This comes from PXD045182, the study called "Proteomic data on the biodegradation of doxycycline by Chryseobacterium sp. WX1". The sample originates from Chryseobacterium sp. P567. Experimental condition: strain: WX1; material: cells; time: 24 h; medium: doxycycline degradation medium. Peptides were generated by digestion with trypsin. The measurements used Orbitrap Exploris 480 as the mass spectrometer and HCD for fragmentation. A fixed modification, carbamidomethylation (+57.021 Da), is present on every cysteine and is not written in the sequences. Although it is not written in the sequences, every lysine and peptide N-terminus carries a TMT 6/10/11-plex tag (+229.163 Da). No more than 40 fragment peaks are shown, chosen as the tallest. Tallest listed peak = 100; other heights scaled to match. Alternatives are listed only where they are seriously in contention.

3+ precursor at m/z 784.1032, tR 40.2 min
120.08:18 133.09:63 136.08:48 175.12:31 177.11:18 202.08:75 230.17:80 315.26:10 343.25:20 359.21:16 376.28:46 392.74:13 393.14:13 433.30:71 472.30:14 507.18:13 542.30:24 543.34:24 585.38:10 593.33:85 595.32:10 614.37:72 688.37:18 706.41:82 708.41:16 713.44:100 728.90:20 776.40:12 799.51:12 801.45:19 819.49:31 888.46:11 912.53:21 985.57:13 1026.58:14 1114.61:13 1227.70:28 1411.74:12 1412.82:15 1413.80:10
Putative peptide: EIAAVAQNGGYDLILCGK, 99%
Formula: C98[13C]8H174N24[15N]2O31S | Mass error: +4.7 ppm | Cleavages seen: 11 of 17 | Precursor neutral mass: 2349.288 Da | Order not shown by the fragments: A6-Q7, G9-L13
Peak identities:
b5	713.44
y3	593.33
y4	706.41
cleaved tag	230.17
b4	614.37
y2	433.30
Y immonium	136.08
y1	376.28
y5	819.49
b7	912.53
b1	359.21
b8	1026.58
b2	472.30
int GGYD	393.14